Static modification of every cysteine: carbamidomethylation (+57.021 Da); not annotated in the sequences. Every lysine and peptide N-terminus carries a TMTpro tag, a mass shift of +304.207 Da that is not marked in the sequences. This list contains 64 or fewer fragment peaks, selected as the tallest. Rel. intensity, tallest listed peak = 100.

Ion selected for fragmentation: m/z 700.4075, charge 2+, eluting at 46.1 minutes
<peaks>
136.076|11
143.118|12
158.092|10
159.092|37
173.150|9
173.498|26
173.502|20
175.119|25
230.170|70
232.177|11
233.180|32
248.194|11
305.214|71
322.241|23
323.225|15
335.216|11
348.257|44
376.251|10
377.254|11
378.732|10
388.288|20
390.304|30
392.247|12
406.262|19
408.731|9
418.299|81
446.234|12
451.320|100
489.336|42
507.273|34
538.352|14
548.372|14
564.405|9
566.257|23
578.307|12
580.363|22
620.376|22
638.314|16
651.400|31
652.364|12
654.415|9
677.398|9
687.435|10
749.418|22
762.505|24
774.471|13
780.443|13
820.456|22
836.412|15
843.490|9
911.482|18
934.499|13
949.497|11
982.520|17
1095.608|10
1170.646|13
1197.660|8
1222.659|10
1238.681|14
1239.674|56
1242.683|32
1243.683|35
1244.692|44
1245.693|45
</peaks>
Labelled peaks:
305.21	cleaved tag
390.30	a(1)
418.30	b(1)
451.32	y(1)
489.34	b(2)
580.36	y(2)
620.38	b(3)
651.40	y(3)
749.42	b(4)
780.44	y(4)
820.46	b(5)
911.48	y(5)
949.50	b(6)
982.52	y(6)
Likeliest peptide: LAMEAEK - near certain
Modifications: only the fixed ones | Formula: C49[13C]14H108N10[15N]4O18S | Monoisotopic mass: 1398.8038 Da | Precursor error: -2.4 ppm | Share of listed intensity explained: 34% | Bond coverage: 6 of 6 | Species: Rattus norvegicus | Neutral mass: 1398.800 Da | Order taken from the database: none

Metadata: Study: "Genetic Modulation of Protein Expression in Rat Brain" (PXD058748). Biological source: Rattus norvegicus. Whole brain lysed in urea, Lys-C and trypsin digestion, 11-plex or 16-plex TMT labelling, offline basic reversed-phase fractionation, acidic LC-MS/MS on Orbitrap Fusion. Conditions of this sample: material: whole brain. Enzymatic digestion was performed using trypsin. These are HCD spectra acquired on Orbitrap Fusion.